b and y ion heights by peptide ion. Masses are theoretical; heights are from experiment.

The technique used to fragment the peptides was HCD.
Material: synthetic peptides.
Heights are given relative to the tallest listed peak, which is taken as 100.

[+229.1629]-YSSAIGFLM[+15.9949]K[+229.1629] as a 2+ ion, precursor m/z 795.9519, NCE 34
376.276	73	y1
393.234	81	b1
480.266	40	b2
523.311	21	y2
567.298	42	b3
636.395	15	y3
638.335	100	b4
751.419	94	b5
783.464	8	y4
808.440	46	b6
840.485	41	y5
953.569	15	y6
955.509	46	b7
1024.606	9	y7
1068.593	39	b8
1111.638	8	y8
1198.670	18	y9
1215.628	6	b9

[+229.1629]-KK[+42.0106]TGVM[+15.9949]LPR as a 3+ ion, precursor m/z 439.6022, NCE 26
175.119	10	y1
264.689	24	b2(2+)
266.649	8	y4(2+)
272.172	29	y2
315.213	44	b3(2+)
316.183	13	y5(2+)
343.724	12	b4(2+)
344.694	9	y6(2+)
385.256	33	y3
393.258	9	b5(2+)
395.218	28	y7(2+)
466.775	7	b6(2+)
480.271	5	y8(2+)
523.318	2	b7(2+)
528.371	100	b2
532.291	98	y4
629.418	14	b3
631.360	22	y5
686.440	15	b4
688.381	67	y6
785.508	3	b5
789.429	64	y7

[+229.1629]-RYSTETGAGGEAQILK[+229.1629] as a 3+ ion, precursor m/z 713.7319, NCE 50
193.639	7	b1(2+)
318.687	2	b3(2+)
376.276	100	y1
386.271	20	b1
433.732	17	b5(2+)
484.256	7	b6(2+)
489.360	78	y2
512.767	26	b7(2+)
548.285	9	b8(2+)
576.796	11	b9(2+)
602.444	19	y3
605.307	8	b10(2+)
636.367	3	b3
637.369	2	y11(2+)
669.828	3	b11(2+)
730.502	3	y4
737.414	4	b4
801.540	1	y5
866.457	10	b5
967.505	3	b6
1024.526	9	b7
1095.563	2	b8
1152.585	3	b9
1209.606	3	b10
1338.649	3	b11

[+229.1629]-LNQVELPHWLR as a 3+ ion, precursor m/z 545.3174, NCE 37
175.119	18	y1
288.203	8	y2
306.174	28	y4(2+)
343.254	17	b1
354.701	27	y5(2+)
411.243	2	y6(2+)
457.297	30	b2
474.282	18	y3
580.835	2	b8(2+)
585.356	98	b3
611.341	26	y4
684.424	33	b4
708.394	100	y5
813.467	69	b5
821.478	19	y6
926.551	10	b6
950.521	20	y7
1049.589	3	y8

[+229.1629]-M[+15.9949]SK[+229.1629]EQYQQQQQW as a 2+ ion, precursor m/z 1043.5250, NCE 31
205.097	13	y1
333.156	11	y2
461.214	6	y3
685.363	14	b7(2+)
749.392	29	b8(2+)
813.422	69	b9(2+)
821.496	7	b3
877.451	83	b10(2+)
941.480	100	b11(2+)
950.538	20	b4
1078.597	18	b5
1241.660	14	b6
1369.719	22	b7
1497.777	15	b8
1625.836	10	b9

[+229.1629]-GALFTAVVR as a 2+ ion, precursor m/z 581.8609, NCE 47
175.119	100	y1
274.187	12	y2
287.192	24	b1
358.229	44	b2
373.256	6	y3
444.293	7	y4
471.313	71	b3
545.341	7	y5
618.381	49	b4
692.409	7	y6
719.429	47	b5
790.466	28	b6
805.493	3	y7
876.530	2	y8
889.534	4	b7